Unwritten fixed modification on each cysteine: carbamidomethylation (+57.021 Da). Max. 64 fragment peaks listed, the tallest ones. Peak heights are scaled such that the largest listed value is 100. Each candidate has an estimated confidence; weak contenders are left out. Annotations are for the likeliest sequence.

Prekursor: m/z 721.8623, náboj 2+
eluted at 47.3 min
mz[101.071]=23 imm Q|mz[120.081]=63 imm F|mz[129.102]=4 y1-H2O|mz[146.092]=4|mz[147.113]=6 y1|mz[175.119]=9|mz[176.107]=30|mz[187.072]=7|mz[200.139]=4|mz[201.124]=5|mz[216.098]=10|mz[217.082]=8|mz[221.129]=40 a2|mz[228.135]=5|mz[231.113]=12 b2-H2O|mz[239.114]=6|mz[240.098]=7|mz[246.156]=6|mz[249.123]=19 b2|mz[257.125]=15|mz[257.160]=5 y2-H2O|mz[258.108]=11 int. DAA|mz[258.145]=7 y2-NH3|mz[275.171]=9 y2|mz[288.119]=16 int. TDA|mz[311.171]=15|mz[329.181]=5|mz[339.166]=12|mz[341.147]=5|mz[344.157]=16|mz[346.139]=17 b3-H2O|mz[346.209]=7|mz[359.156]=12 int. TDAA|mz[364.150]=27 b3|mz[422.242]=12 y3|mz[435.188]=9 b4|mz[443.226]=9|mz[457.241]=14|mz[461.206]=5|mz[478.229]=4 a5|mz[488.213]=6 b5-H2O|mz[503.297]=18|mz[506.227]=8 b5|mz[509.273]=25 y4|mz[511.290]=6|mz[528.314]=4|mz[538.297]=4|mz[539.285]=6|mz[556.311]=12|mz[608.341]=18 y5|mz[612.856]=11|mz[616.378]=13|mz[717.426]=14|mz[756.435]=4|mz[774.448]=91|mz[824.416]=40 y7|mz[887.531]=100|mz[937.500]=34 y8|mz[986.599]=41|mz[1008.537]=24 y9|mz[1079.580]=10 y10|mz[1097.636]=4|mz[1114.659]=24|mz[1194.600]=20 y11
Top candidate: FTDAALTDVSFQK [99%]
Molecular formula: C65H99N15O22
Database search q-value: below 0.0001
From protein: Pentapeptide repeat-containing protein (FRAAL2569, Q0RMN1)
Stretches of unproven order: F1-T2, T7-D8

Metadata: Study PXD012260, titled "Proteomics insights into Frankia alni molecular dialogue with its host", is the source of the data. This sample is of Frankia alni ACN14a origin. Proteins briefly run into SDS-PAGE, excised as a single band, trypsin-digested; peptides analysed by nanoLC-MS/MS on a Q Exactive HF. Experimental condition: strain: ACN14a. Peptides were produced with trypsin as the protease.